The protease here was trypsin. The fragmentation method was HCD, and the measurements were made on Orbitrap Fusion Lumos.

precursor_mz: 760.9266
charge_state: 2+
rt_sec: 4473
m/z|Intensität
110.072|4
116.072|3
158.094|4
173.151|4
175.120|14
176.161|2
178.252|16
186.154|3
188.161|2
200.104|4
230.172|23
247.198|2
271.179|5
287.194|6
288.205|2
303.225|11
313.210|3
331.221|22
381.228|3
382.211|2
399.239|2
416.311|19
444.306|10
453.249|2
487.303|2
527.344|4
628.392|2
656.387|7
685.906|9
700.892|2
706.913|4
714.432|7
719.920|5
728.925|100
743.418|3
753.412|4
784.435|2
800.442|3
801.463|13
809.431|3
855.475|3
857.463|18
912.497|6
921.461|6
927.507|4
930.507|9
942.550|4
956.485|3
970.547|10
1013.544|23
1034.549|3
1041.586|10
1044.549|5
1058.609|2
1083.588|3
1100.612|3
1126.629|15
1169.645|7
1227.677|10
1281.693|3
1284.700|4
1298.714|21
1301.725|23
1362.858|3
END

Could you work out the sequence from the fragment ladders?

Precursor neutral mass is 1519.839 Da (m/z 760.9266, charge state 2+).

Series: y; read from: C-terminus; start: water plus a proton (19.018):
y1 175.120: +156.102 = R
y2 288.205: +113.085 = L/I
y4 487.303: +199.098 = possibly A + Q (order not shown)
y ion 714.432: +227.129 = possibly A + R, or L/I + N, or Q + V (order not shown)
y ion 801.463: +87.031 = S
y ion 930.507: +129.044 = E
Whole peptide (MH+) minus the last y ion: 590.34 = an unread stretch

Starting from a proton (1.007), the b series reads from the N-terminus:
b1 331.221: +330.214 = T with the terminal +229.16
b2 444.306: +113.085 = L/I
b ion 921.461: +477.155 = an unread stretch
b ion 1034.549: +113.088 = L/I

From b 444.306, y 930.507 and the neutral mass: 147.04 = M(+15.99)
From b 921.461, y 714.432 and the neutral mass: 114.04 = perhaps N, or G + G

So far the sequence reads (+229.16)-TLM(+15.99)ES(114.04 Da)L(199.098 Da)LR, with masses in place of the unread parts. Leu and Ile weigh the same, so both are written L.

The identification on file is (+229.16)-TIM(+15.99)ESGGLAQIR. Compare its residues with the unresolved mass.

GG accounts for the 114.04 gap (calc. 114.043).
AQ accounts for the 199.098 gap (calc. 199.096).
Total: 1519.823 Da calculated, 1519.839 Da from the precursor.

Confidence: 0.99
Explained peaks:
mz,ion
158.094,y1-17
175.120,y1
230.172,whole tag
271.179,y2-17
288.205,y2
303.225,a1
331.221,b1
399.239,y3-17
416.311,a2
444.306,b2
487.303,y4
527.344,b3-64
656.387,b4-64
714.432,y7
728.925,prec-64(2+)
743.418,b5-64
784.435,y8-17
800.442,b6-64
801.463,y8
857.463,b7-64
912.497,y9-18
921.461,b7
930.507,y9
970.547,b8-64
1013.544,y10-64
1034.549,b8
1041.586,b9-64
1126.629,y11-64
1169.645,b10-64